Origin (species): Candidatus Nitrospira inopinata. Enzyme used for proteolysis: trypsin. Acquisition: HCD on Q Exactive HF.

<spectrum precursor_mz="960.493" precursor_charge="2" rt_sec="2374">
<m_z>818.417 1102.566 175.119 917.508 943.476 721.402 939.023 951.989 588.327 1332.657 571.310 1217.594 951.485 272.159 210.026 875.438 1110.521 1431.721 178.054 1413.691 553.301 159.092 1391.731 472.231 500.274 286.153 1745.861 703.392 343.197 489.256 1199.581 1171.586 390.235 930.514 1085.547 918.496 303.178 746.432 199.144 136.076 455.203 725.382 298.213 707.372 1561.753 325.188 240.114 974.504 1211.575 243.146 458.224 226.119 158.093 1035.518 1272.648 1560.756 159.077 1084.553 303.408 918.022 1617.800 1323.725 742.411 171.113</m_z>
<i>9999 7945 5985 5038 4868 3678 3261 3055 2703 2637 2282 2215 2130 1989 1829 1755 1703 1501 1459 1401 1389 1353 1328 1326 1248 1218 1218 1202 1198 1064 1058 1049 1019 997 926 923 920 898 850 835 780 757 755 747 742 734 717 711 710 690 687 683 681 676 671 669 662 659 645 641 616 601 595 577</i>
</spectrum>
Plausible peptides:
1. SALAFGRDQVSAEVWQR [99%]
Monoisotopic mass: 1918.9650 Da | Bonds covered: 11 of 16 | Protein: Putative Efflux transporter, membrane fusion protein (NITINOP_0488, A0A0S4KQK5) | Position in protein: 254-270 | Residues whose order the peaks leave open: S1-A2, F5-R7, S11-E13
Explained peaks: 818.42 -> b8 | 1102.57 -> y9 | 175.12 -> y1 | 951.99 -> prec-H2O^2+ 13C | 588.33 -> y4 | 1332.66 -> b13 | 1217.59 -> y10 | 951.49 -> prec-H2O^2+ | 272.16 -> b3 | 875.44 -> y7 | 1431.72 -> b14 | 159.09 -> immonium W | 472.23 -> y3-NH3 | 286.15 -> y2-NH3 | 1745.86 -> b16 | 703.39 -> b7 | 343.20 -> b4 | 489.26 -> y3 | 1199.58 -> y10-H2O | 1085.55 -> y9-NH3 | 303.18 -> y2 | 1561.75 -> y13-NH3 13C | 325.19 -> b4-H2O | 974.50 -> y8 | 158.09 -> y1-NH3 | 1560.76 -> y13-NH3 | 159.08 -> b2 | 1084.55 -> y9-H2O | 1617.80 -> b15